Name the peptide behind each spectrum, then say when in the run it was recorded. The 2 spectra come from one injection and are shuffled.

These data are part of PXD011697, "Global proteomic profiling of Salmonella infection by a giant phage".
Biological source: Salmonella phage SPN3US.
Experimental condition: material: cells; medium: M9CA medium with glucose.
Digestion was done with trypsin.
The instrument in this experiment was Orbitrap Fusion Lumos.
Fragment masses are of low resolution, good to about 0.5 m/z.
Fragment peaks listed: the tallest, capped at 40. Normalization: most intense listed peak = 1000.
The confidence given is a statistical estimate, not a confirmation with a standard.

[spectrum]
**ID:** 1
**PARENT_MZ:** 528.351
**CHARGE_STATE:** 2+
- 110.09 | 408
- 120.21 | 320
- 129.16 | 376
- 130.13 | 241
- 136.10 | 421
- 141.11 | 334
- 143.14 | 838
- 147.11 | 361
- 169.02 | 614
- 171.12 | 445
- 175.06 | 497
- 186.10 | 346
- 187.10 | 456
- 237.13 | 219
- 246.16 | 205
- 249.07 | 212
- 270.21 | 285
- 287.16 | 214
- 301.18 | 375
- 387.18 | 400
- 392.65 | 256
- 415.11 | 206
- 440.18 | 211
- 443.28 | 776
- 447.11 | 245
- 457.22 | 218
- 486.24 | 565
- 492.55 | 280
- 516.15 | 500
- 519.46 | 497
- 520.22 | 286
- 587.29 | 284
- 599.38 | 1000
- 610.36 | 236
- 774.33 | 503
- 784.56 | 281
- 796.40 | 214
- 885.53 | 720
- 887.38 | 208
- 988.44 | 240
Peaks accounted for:
- 143.14: a2
- 171.12: b2
- 175.06: y1
- 387.18: y3
- 392.65: y6^2+
- 440.18: b4-NH3
- 443.28: y7^2+
- 457.22: b4
- 486.24: y4
- 519.46: precursor-H2O^2+
- 599.38: y5
- 784.56: y6
- 885.53: y7
Ranking:
1) AVTK[Carbamidomethyl]LVLVR (0.90)
RT (min): 44.9

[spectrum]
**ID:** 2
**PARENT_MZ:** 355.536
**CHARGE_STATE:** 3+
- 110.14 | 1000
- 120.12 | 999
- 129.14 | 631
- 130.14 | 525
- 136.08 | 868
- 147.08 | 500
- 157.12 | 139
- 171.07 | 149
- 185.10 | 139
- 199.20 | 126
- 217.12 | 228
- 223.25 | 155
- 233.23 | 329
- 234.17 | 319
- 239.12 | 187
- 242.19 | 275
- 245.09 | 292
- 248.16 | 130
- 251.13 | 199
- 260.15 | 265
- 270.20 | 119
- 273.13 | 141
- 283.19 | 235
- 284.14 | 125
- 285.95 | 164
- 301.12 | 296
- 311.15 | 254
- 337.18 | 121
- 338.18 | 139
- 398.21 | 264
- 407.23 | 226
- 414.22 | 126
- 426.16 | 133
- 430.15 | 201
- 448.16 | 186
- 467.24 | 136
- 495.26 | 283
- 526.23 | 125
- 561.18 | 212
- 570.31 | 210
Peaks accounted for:
- 110.14: imm(H)
- 120.12: imm(F)
- 129.14: y1-H2O
- 136.08: imm(Y)
- 147.08: y1
- 217.12: a2
- 239.12: b4-H2O^2+
- 242.19: y2-H2O
- 245.09: b2
- 248.16: b4^2+
- 260.15: y2
- 407.23: y3
- 495.26: b4
- 570.31: y4
Ranking:
1) PFLHYFLK (0.98)
RT (min): 64.6